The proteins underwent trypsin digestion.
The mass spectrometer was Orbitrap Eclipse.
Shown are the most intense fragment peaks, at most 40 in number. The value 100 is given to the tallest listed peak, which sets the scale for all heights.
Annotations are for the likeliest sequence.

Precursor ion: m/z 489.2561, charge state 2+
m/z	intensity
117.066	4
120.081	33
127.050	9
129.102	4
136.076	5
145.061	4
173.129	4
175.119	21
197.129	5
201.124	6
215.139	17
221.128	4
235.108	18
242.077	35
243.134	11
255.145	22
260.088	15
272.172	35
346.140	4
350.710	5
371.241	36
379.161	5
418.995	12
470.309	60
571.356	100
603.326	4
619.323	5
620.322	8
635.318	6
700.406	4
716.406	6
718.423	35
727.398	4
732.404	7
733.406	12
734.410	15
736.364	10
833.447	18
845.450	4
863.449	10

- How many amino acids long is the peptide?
  Length: 9 residues.

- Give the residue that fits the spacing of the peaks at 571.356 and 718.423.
  For a gap of 147.067, the match is phenylalanine (F), with residue mass 147.068.

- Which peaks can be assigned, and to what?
  175.119 y1 +R, 272.172 y2 +P, 371.241 y3 +V, 470.309 y4 +V, 571.356 y5 +T, 718.423 y6 +F, 833.447 y7 +D, 145.061 b2 +GS, 260.088 b3 +D, 255.145 y2-NH3, 350.710 y6-H2O²⁺, 127.050 b2-H2O, 242.077 b3-H2O, 117.066 a2, 173.129 internal TV-CO, 197.129 internal VP, 201.124 internal TV, 120.081 imm(F)

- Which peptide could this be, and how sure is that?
  GSDFTVVPR
Estimated probability: 99%

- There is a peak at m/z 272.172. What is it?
  Peak m/z 272.172 -> y2: the last 2 residues (PR), charge 1+.

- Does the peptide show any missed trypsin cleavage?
  No missed cleavages.